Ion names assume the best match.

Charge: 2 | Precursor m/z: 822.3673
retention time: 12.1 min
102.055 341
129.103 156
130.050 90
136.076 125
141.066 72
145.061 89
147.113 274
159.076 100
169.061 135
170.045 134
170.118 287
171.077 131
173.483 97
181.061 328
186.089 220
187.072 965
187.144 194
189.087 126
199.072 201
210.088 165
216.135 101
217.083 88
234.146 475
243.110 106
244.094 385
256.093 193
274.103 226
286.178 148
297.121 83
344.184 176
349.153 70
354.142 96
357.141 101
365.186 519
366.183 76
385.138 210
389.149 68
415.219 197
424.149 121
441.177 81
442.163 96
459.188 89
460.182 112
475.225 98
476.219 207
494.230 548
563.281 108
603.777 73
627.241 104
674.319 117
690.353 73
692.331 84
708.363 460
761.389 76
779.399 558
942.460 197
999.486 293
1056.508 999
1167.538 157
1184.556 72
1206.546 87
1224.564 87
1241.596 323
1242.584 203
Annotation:
y(9) 1056.508
int GE 187.072
y(6) 779.399
y(4) 494.230
y(3) 365.186
y(2) 234.146
y(5) 708.363
int GEG 244.094
a(1) 102.055
y(11) 1241.596
y(8) 999.486
y(1) 147.113
b(3) 274.103
int GQ 186.089
b(4)-H2O 385.138
y(4)-H2O 476.219
b(2)-H2O 199.072
int AK[hydroxyisobutyryl]E 415.219
y(7) 942.460
b(3)-H2O 256.093
int K[hydroxyisobutyryl]E 344.184
y(10)-NH3 1167.538
y(1)-H2O 129.103
int AK[hydroxyisobutyryl] 286.178
int GE-H2O 169.061
a(2) 189.087
immonium Y 136.076
int GQG 243.110
b(7)-H2O 627.241
y(2)-H2O 216.135
int GE-CO 159.076
int K[hydroxyisobutyryl]EM 475.225
b(5)-H2O 442.163
int SG 145.061
b(2) 217.083
y(11)-NH3 1224.564
y(6)-H2O 761.389
y(5)-H2O 690.353
y(10) 1184.556
int GGYA 349.153
Ranking:
  ESGEGQGGYAK[hydroxyisobutyryl]EMSK (90%)
Molecular formula: C67H106N18O28S | Matched intensity: 77% | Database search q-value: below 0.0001 | Source protein: NAD(P) transhydrogenase, mitochondrial (Nnt, Q61941) | Neutral mass: 1642.720 Da | Residues whose order the peaks leave open: E1-S2

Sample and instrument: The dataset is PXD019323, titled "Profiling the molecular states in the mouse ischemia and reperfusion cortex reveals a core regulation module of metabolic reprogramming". Organism: Mus musculus. Digest: trypsin. The instrument in this experiment was Q Exactive Plus; ions were fragmented by HCD.